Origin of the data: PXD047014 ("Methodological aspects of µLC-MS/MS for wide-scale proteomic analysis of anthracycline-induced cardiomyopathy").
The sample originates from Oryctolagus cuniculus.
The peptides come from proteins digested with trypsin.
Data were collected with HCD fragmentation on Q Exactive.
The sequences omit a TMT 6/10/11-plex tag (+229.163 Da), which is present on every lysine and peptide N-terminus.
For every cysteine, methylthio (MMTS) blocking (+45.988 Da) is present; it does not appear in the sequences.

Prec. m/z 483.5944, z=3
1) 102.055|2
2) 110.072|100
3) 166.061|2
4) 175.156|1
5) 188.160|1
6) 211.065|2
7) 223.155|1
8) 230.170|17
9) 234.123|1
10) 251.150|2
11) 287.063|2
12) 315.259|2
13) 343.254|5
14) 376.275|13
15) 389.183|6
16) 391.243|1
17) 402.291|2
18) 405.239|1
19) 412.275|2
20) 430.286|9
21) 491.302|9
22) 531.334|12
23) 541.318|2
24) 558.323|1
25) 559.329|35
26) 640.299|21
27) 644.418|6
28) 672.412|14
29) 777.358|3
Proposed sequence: LSELHCDK
Confidence: confident
Lower-ranked matches: none close
Modifications: only the fixed ones
Calculated monoisotopic mass: 1447.7569 Da
Explained intensity: 97%
Neutral mass: 1447.761 Da
Ions assigned: 110.072 = Imm-H; 559.329 = b3; 640.299 = y3; 230.170 = cleaved tag; 672.412 = b4; 376.275 = y1; 531.334 = a3; 491.302 = y2; 430.286 = b2; 389.183 = y4^2; 644.418 = a4; 343.254 = b1; 777.358 = y4; 315.259 = a1; 541.318 = b3-H2O; 251.150 = int LH; 102.055 = Imm-E; 412.275 = b2-H2O; 287.063 = int HC; 402.291 = a2; 405.239 = b5^2; 223.155 = int LH-CO